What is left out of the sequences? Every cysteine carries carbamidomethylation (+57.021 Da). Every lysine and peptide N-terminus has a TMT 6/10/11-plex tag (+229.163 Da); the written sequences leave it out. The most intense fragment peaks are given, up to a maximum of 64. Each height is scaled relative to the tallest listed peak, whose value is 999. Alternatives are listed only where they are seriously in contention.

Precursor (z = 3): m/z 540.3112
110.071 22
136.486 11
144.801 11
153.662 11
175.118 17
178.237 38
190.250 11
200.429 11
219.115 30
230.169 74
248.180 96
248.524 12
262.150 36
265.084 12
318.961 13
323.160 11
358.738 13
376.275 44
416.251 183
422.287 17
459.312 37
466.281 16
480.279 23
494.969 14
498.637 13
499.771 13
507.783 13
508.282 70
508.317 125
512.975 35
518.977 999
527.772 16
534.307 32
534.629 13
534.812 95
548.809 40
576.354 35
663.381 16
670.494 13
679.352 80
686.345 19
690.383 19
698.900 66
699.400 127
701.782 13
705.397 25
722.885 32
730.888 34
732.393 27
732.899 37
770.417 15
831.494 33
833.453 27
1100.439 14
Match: KEDQHM[+15.9949]K [90%]
Mods: oxidation on M6; Calculated monoisotopic mass: 1617.9117 Da; Mass error: +0.0 ppm; Backbone bonds with an ion: 5 of 6; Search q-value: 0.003; Measured neutral mass: 1617.912 Da; Order not fixed by the main ion series: K1-E2
Fragment matches: 376.275: y1, 358.738: b2²⁺, 831.494: b3, 416.251: b3²⁺, 480.279: b4²⁺, 548.809: b5²⁺, 459.312: y2-CH4SO, 770.417: y4-H2O, 518.977: precursor-CH4SO³⁺, 534.307: precursor-H2O³⁺, 534.629: precursor-NH3³⁺, 110.071: immonium H, 230.169: whole tag

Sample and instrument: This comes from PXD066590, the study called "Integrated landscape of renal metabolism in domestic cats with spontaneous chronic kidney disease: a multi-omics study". The sample material stems from Felis catus. Proteins were proteolysed with trypsin. Run on Orbitrap Fusion Lumos.